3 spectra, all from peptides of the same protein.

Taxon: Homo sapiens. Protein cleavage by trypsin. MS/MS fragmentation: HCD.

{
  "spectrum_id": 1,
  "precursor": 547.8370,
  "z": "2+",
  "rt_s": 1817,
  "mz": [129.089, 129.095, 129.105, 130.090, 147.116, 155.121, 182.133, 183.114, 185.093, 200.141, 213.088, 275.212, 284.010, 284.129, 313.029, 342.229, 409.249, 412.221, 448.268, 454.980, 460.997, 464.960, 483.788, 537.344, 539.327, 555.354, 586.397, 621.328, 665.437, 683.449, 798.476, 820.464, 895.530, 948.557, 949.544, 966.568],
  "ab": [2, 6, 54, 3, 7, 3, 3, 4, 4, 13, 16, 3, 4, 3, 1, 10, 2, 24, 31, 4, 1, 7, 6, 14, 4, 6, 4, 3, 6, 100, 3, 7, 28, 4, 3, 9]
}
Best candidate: KAPDPPTLKK
Posterior probability: 0.99
Fragment matches: y1 = 147.12, b2-18 = 182.13, b2-17 = 183.11, internal PD-28 = 185.09, b2 = 200.14, internal PD = 213.09, y2 = 275.21, y6^2 = 342.23, internal PPTL = 409.25, b4 = 412.22, y8^2 = 448.27, y9^2 = 483.79, internal PPTLK = 537.34, precursor-17^2 = 539.33, y5 = 586.40, internal PDPPTL = 621.33, y6-18 = 665.44, y6 = 683.45, y7 = 798.48, b8 = 820.46, y8 = 895.53, b9 = 948.56, y9-17 = 949.54, y9 = 966.57

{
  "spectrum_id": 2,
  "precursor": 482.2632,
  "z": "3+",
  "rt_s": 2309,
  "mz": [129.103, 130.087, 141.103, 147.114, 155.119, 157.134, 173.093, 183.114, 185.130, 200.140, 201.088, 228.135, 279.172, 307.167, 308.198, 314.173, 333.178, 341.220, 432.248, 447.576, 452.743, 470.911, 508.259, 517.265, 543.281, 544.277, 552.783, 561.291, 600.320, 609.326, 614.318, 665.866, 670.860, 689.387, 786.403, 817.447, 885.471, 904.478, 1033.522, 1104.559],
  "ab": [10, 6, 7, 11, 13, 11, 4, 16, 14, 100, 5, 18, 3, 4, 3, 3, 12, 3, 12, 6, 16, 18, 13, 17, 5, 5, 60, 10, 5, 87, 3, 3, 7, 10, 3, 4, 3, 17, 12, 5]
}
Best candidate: NILAESQKEVGEK
Posterior probability: 0.99
Fragment matches: y1-18 = 129.10, y1-17 = 130.09, y1 = 147.11, internal LA-28 = 157.13, internal AE-28 = 173.09, internal LA = 185.13, a2 = 200.14, internal AE = 201.09, b2 = 228.14, internal LAE = 314.17, y3 = 333.18, b3 = 341.22, y4 = 432.25, y8^2 = 452.74, y9-18^2 = 508.26, y9^2 = 517.27, y5-18 = 543.28, y10^2 = 552.78, y5 = 561.29, y11-18^2 = 600.32, y11^2 = 609.33, y12^2 = 665.87, y6 = 689.39, y7 = 817.45, y8 = 904.48, y9 = 1033.52, y10 = 1104.56

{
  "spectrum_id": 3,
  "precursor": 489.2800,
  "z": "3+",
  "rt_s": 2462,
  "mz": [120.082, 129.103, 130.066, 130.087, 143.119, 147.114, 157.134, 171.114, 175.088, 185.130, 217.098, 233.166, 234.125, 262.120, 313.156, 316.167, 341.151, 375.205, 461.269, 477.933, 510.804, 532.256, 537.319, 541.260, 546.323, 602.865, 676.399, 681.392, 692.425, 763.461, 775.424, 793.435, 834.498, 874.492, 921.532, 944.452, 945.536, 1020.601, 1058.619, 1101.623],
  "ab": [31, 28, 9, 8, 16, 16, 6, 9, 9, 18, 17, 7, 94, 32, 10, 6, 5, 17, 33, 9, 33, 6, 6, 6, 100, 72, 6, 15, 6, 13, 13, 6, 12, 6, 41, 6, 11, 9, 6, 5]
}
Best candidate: NFIAVSAANRFKK
Posterior probability: 0.90
Fragment matches: imm F = 120.08, y1-18 = 129.10, y1-17 = 130.09, internal AV-28 = 143.12, y1 = 147.11, internal IA-28 = 157.13, internal AV = 171.11, internal IA = 185.13, a2 = 234.13, b2 = 262.12, b3 = 375.21, y8^2 = 461.27, y9^2 = 510.80, y10-18^2 = 537.32, y10^2 = 546.32, y11^2 = 602.87, y12^2 = 676.40, y5 = 692.43, y6 = 763.46, y7 = 834.50, y8 = 921.53, y9 = 1020.60

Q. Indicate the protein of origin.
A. Myosin light chain kinase 2, skeletal/cardiac muscle (MYLK2, Q9H1R3).

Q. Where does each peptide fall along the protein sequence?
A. KAPDPPTLKK (43-52), NILAESQKEVGEK (198-210), NFIAVSAANRFKK (572-584).

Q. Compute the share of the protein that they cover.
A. covered=36; length=596 residues; coverage=6%